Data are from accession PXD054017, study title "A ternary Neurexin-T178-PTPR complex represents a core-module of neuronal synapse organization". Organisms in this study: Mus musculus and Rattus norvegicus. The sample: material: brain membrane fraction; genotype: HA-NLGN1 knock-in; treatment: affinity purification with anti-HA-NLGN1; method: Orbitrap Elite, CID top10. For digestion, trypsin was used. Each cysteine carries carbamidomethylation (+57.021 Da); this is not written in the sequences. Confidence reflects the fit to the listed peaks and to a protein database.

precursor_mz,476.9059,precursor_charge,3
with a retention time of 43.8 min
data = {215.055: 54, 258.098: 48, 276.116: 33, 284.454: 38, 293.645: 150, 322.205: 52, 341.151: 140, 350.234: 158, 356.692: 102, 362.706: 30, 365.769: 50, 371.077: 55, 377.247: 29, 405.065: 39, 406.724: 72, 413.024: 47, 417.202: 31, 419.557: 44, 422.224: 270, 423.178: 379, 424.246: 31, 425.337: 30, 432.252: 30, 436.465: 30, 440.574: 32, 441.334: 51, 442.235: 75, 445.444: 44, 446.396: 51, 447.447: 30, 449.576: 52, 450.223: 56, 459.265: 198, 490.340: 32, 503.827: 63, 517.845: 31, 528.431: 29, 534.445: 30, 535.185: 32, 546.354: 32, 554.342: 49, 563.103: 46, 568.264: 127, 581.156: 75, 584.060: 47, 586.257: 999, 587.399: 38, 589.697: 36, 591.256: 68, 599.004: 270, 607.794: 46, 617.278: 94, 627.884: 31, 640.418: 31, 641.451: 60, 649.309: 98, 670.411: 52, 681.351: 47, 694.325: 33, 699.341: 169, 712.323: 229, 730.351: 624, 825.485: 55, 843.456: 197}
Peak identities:
  293.65 y4(2+)
  406.72 y6(2+)
  568.26 y4-H2O
  586.26 y4
  607.79 y10(2+)
  617.28 b6
  649.31 y11-H2O(2+)
  681.35 y5-H2O
  699.34 y5
  712.32 b7-H2O
  730.35 b7
  843.46 b8
Best candidate: ITEDGTLLYTM(ox)R
Estimated probability: 0.90
Mods: oxidation on M11
Calculated mass: 1427.6966 Da
Error: -0.5 ppm
Explained intensity: 45%
From protein: Gamma-aminobutyric acid receptor subunit alpha-1 (Gabra1, P62812)
Location: 147-158
Residues whose order the peaks leave open: I1-T2, E3-T6, Y9-R12